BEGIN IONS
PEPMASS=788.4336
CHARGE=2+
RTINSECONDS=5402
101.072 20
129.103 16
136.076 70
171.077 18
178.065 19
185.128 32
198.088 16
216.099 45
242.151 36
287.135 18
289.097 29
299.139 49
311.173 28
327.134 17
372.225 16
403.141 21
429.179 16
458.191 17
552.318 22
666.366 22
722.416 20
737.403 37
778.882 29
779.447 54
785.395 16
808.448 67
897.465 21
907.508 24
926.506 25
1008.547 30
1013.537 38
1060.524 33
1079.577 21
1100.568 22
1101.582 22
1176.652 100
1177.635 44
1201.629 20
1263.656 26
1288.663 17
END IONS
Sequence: LAGASPATVAAAAAGSGPK[Label:13C(6)15N(2)], probability 99%
PTMs: a heavy SILAC label on K19; Precursor error: +1.2 ppm; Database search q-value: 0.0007; Source protein: Isoform 2 of Protein flightless-1 homolog (FLII, Q13045-2); Protein's organism: Homo sapiens; Neutral mass: 1574.853 Da
Fragment assignments: y14 1176.652, y10 808.448, internal GAS 216.099, y9 737.403, b3 242.151, b2 185.128, y12 1008.547, y15 1263.656, y11 907.508, y8 666.366, y13 1079.577, internal AGAS 287.135, internal GAS-H2O 198.088

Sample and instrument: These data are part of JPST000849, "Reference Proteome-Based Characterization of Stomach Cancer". The material is from Homo sapiens. Experimental condition: strain: MKN-74; material: cells; health: stomach cancer; fraction: fraction 7. Cleavage enzyme: trypsin. For these measurements the instrument was Q Exactive and fragmentation was done by HCD.